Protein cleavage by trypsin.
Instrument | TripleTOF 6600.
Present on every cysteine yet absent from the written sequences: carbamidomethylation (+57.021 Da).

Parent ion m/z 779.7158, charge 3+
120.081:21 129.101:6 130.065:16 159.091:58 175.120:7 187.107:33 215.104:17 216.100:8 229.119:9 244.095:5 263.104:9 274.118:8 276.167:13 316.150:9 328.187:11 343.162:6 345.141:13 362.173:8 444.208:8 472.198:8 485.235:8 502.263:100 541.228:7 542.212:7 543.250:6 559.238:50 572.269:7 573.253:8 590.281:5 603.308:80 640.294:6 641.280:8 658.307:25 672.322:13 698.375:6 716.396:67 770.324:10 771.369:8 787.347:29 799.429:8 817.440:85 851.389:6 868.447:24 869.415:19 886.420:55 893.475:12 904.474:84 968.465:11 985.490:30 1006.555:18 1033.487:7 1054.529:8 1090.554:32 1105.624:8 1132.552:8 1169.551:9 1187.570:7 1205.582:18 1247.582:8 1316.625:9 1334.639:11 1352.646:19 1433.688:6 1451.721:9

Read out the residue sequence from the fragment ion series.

The neutral mass is 2336.126 Da for the 3+ precursor at m/z 779.7158.

y series from the C-terminal end, starting value H2O + H+ (19.018):
y1 175.120: +156.102 = R
y2 276.167: +101.047 = T
y4 502.263: +226.096 = a gap consistent with E + P
y5 603.308: +101.045 = T
y6 716.396: +113.088 = L/I
y7 817.440: +101.044 = T
y8 904.474: +87.034 = S
y9 1090.554: +186.080 = W
y10 1205.582: +115.028 = D
y11 1352.646: +147.064 = F
y12 1451.721: +99.075 = V
Delta (MH+ - last y): 885.41 = a gap that this step does not resolve

b ions read from the N-terminal end; the starting point is a proton (1.007):
b2 215.104: +214.097 = a gap consistent with D + V
b3 316.150: +101.046 = T
b5 559.238: +243.088 = a gap consistent with D + Q, or E + N, or G + W
b6 658.307: +99.069 = V
b7 787.347: +129.040 = E
b8 886.420: +99.073 = V
b9 985.490: +99.070 = V
b10 1132.552: +147.062 = F
b11 1247.582: +115.030 = D

What the steps support is {214.097}T{243.088}VEVVFDWSTLT{226.096}TR; they leave the rest open. Read L as L or I.

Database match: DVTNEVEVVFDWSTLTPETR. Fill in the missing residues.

DV weighs 214.095, for the gap of 214.097.
NE weighs 243.086, for the gap of 243.088.
PE weighs 226.095, for the gap of 226.096.
Total: 2336.117 Da calculated, 2336.126 Da from the precursor.

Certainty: 0.99
Fragment matches:
m/z 175.120: y1
m/z 276.167: y2
m/z 502.263: y4
m/z 603.308: y5
m/z 716.396: y6
m/z 817.440: y7
m/z 904.474: y8
m/z 1090.554: y9
m/z 1205.582: y10
m/z 1352.646: y11
m/z 1451.721: y12
m/z 215.104: b2
m/z 316.150: b3
m/z 559.238: b5
m/z 658.307: b6
m/z 787.347: b7
m/z 886.420: b8
m/z 985.490: b9
m/z 1132.552: b10
m/z 1247.582: b11
m/z 485.235: y4-17
m/z 698.375: y6-18
m/z 799.429: y7-18
m/z 1187.570: y10-18
m/z 1334.639: y11-18
m/z 541.228: b5-18
m/z 542.212: b5-17
m/z 640.294: b6-18
m/z 641.280: b6-17
m/z 770.324: b7-17
m/z 968.465: b9-17
m/z 187.107: a2
m/z 216.100: TN internal
m/z 229.119: EV internal
m/z 244.095: NE internal
m/z 263.104: FD internal
m/z 274.118: WS internal
m/z 328.187: VEV internal
m/z 343.162: NEV internal
m/z 345.141: TNE internal
m/z 362.173: VFD internal
m/z 444.208: VTNE internal
m/z 120.081: immonium F
m/z 159.091: immonium W